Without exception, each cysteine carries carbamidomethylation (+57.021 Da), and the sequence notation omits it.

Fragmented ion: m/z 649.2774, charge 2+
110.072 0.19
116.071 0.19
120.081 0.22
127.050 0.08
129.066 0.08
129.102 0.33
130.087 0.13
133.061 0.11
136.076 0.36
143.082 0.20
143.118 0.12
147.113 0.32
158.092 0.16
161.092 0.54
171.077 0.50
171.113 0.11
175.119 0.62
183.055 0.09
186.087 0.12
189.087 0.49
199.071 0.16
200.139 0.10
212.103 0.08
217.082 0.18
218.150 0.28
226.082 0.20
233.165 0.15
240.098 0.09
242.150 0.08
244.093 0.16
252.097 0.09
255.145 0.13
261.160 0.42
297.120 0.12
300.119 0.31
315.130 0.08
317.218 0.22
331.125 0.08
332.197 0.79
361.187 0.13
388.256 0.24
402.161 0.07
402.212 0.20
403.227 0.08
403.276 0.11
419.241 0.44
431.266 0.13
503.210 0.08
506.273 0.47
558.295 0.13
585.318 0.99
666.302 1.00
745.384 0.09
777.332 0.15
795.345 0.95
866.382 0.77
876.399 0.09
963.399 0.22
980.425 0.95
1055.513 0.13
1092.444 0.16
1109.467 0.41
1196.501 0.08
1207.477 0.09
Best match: TSENAECSPFR
Chance of being right: 0.99
Alternative assignments: none in contention
Chemical formula: C52H80N16O21S | Theoretical neutral mass: 1296.5405 Da | Precursor error: -0.2 ppm | Explained intensity: 59% | Backbone bonds with an ion: 9 of 10 | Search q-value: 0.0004 | Observed mass: 1296.540 Da | Order not fixed by the main ion series: P9-F10
Identified fragments:
110.072 0.19 ?
116.071 0.19 ?
120.081 0.22 F immonium
127.050 0.08 ?
129.066 0.08 ?
129.102 0.33 ?
130.087 0.13 ?
133.061 0.11 ?
136.076 0.36 ?
143.082 0.20 ?
143.118 0.12 ?
147.113 0.32 ?
158.092 0.16 y1-NH3
161.092 0.54 a2
171.077 0.50 b2-H2O
171.113 0.11 ?
175.119 0.62 y1
183.055 0.09 ?
186.087 0.12 int. NA
189.087 0.49 b2
199.071 0.16 int. SE-H2O
200.139 0.10 ?
212.103 0.08 ?
217.082 0.18 int. SE
218.150 0.28 ?
226.082 0.20 int. EN-H2O
233.165 0.15 ?
240.098 0.09 ?
242.150 0.08 ?
244.093 0.16 int. EN
252.097 0.09 ?
255.145 0.13 ?
261.160 0.42 ?
297.120 0.12 int. ENA-H2O
300.119 0.31 b3-H2O
315.130 0.08 int. ENA
317.218 0.22 ?
331.125 0.08 int. SEN
332.197 0.79 ?
361.187 0.13 ?
388.256 0.24 ?
402.161 0.07 int. SENA
402.212 0.20 y3-NH3
403.227 0.08 ?
403.276 0.11 ?
419.241 0.44 y3
431.266 0.13 ?
503.210 0.08 b5
506.273 0.47 y4
558.295 0.13 ?
585.318 0.99 ?
666.302 1.00 y5
745.384 0.09 ?
777.332 0.15 y6-H2O
795.345 0.95 y6
866.382 0.77 y7
876.399 0.09 ?
963.399 0.22 y8-NH3
980.425 0.95 y8
1055.513 0.13 ?
1092.444 0.16 y9-NH3
1109.467 0.41 y9
1196.501 0.08 y10
1207.477 0.09 ?

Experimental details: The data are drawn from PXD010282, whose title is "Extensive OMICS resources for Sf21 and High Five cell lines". Organisms in this study: Spodoptera frugiperda and Trichoplusia ni. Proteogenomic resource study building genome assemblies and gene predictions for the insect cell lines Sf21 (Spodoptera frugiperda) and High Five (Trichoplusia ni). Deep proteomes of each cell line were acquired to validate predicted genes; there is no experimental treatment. Recorded for this sample: strain: Sf21; material: cells; extract: tryptic peptides, high pH reversed-phase prefractionated; method: MaxQuant Andromeda peak list, HCD FTMS. Proteins were digested with trypsin. The software merged each recognised isotope cluster into one peak at charge 1.